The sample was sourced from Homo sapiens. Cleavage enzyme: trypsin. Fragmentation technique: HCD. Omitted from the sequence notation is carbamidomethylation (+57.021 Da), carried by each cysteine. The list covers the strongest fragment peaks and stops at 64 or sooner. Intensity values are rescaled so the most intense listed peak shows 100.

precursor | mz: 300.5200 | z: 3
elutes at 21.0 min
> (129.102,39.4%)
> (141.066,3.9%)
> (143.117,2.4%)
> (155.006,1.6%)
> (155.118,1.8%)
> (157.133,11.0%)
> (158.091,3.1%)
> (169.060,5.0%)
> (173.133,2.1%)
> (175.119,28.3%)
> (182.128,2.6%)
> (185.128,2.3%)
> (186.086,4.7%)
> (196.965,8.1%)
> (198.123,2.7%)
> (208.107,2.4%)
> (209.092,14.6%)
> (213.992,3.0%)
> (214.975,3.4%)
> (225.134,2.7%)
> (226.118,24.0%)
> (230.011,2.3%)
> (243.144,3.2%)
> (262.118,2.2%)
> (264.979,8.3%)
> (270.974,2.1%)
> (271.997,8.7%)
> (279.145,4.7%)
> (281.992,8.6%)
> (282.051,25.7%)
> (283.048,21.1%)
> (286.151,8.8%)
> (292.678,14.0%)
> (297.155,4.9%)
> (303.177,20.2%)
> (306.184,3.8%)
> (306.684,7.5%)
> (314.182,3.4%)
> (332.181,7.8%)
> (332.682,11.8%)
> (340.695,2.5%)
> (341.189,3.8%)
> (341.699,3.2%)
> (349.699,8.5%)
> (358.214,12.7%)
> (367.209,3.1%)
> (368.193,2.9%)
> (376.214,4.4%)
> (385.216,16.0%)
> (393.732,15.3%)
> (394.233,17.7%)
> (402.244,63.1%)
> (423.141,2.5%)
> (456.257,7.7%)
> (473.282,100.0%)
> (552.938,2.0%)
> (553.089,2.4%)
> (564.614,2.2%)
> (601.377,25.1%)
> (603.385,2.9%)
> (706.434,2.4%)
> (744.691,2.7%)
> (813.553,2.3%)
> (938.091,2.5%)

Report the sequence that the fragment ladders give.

The neutral mass of the precursor (m/z 300.5200, 3+) is 898.538 Da.

y series | from C-terminus | start H2O + H+ (19.018):
y1 175.119: +156.101 = R
y2 303.177: +128.058 = Q
y3 402.244: +99.067 = V
y4 473.282: +71.038 = A
y5 601.377: +128.095 = K
The whole peptide (MH+) lies 298.17 above the last y ion, matching a gap, left open

Putting the steps together: <298.17>KAVQR. This is not a full sequence.

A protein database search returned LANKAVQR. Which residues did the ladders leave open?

The gap of 298.17 is LAN, calculated 298.164.
Total: 898.535 Da calculated, 898.538 Da from the precursor.

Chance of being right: 90%
Explained peaks:
m/z 175.119: y1
m/z 303.177: y2
m/z 402.244: y3
m/z 473.282: y4
m/z 601.377: y5
m/z 358.214: y6++
m/z 393.732: y7++
m/z 185.128: b2
m/z 158.091: y1-NH3
m/z 286.151: y2-NH3
m/z 385.216: y3-NH3
m/z 456.257: y4-NH3
m/z 292.678: y5-NH3++
m/z 349.699: y6-NH3++
m/z 157.133: a2
m/z 186.086: int. AN
m/z 243.144: int. NK
m/z 314.182: int. ANK